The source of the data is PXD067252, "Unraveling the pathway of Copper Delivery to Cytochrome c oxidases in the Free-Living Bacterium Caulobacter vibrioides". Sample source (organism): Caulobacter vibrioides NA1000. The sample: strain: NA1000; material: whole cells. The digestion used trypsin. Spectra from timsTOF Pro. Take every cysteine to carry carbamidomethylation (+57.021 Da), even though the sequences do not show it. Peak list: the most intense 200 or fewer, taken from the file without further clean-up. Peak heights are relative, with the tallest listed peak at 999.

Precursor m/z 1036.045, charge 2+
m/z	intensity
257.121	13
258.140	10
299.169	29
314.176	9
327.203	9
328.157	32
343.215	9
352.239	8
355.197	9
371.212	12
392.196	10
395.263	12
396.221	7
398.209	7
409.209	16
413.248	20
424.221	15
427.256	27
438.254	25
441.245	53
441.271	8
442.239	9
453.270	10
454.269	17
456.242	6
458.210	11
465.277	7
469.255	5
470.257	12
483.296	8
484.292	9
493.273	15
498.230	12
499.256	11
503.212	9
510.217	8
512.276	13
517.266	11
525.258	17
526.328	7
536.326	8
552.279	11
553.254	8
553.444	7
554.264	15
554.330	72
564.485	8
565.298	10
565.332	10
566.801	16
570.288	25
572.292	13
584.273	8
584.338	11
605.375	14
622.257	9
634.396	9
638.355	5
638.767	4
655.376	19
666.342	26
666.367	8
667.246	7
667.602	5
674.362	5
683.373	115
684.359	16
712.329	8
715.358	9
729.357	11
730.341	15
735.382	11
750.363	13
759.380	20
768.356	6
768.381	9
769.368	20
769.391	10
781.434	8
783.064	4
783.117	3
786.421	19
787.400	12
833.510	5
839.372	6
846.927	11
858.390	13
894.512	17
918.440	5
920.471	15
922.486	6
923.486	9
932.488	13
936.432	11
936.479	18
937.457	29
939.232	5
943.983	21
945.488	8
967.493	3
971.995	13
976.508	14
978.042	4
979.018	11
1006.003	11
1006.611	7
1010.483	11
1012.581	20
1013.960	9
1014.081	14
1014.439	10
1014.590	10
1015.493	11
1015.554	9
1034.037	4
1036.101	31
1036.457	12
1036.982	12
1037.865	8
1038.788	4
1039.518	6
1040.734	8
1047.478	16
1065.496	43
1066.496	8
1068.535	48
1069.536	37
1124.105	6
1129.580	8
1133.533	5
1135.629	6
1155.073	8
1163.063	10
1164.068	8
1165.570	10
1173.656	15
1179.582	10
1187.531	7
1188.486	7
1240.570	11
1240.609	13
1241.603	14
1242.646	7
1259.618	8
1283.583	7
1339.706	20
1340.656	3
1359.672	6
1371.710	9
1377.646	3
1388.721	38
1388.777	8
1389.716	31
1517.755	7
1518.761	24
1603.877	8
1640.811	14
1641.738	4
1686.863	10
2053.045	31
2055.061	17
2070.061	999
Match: AINAALEPLLEPAPSDGHQK
Conf.: high, 90%
Next best: n/a
PTMs: none
Bonds covered: 10 of 19
From protein: PadR-family transcriptional regulator (CCNA_03064, A0A0H3CBB0)
Protein's organism: Caulobacter vibrioides
Matched peaks: 469.255 = y4; 584.273 = y5; 768.356 = y7; 1065.496 = y10; 1388.721 = y13; 1517.755 = y14; 759.380 = y14^2; 943.983 = y18^2; 299.169 = b3; 441.245 = b5; 554.330 = b6; 683.373 = b7; 1135.629 = b11; 918.440 = y9-H2O; 1047.478 = y10-H2O; 424.221 = b5-NH3; 666.342 = b7-NH3; 413.248 = a5; 655.376 = a7; 1066.496 = y10+i; 1389.716 = y13+i